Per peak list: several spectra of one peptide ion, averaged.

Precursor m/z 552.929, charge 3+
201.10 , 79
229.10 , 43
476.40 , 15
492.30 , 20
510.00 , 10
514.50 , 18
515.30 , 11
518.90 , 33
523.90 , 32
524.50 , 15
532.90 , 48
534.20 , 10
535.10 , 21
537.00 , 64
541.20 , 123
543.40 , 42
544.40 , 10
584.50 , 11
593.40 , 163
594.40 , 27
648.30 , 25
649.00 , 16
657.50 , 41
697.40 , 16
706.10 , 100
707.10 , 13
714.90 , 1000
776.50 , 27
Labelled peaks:
* 537.00 = y9++
* 657.50 = y11++
* 714.90 = y12++
* 229.10 = b2
* 532.90 = b9++
* 523.90 = b9-H2O++
* 201.10 = a2
* 593.40 = y5 or y10++
* 706.10 = y12-H2O++ or y6
Matches:
* DLDQIHNDLTESEK - probable, 90%
Matched intensity: 77%
Bonds covered: 4 of 13
Source protein: Zinc finger protein bud20 (bud20, Q9P370)
Species: Schizosaccharomyces pombe

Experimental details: Source species: Schizosaccharomyces pombe. The data were collected using CID fragmentation. Fragment masses are of low resolution, good to about 0.5 m/z.